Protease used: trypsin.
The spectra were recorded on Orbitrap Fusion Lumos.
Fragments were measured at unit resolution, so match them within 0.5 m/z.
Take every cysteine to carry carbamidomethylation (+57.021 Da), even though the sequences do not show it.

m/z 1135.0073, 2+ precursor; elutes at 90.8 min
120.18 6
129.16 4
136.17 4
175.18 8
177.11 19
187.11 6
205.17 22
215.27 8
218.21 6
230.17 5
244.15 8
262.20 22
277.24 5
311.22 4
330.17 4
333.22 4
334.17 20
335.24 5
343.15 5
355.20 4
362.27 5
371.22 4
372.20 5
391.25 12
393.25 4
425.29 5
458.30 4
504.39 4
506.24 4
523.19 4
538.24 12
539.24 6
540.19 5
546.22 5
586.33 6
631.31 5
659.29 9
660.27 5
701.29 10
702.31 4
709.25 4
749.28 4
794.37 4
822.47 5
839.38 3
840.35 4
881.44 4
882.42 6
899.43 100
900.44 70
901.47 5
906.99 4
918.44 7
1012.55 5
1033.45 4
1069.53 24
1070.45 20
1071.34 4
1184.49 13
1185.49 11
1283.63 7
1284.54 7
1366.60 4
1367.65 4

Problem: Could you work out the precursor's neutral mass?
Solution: 2268.000 Da, calculated as (m/z − 1.00728) × 2.

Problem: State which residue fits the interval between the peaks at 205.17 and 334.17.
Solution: The spacing comes out at 129.00. That corresponds to glutamate (E), residue mass 129.04.

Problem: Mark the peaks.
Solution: 175.18: y1 +R, 262.20: y2 +S, 391.25: y3 +E, 538.24: y4 +F, 701.29: y5 +Y, 899.43: y7 +PT, 1012.55: y8 +I, 1069.53: y9 +G, 1184.49: y10 +D, 1283.63: y11 +V, 205.17: b2 +GF, 334.17: b3 +E, 839.38: b7, 244.15: y2-18, 881.44: y7-18, 882.42: y7-17, 187.11: b2-18, 659.29: b6-17, 822.47: b7-17, 177.11: a2, 120.18: Imm-F, 136.17: Imm-Y, 539.24: y4 M+1, 660.27: b6-17 M+1, 702.31: y5 M+1, 900.44: y7 M+1, 1070.45: y9 M+1, 1185.49: y10 M+1, 1284.54: y11 M+1

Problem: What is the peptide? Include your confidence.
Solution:
1. GFEIDNYM[Oxidation]VDGIPTYFESR	0.99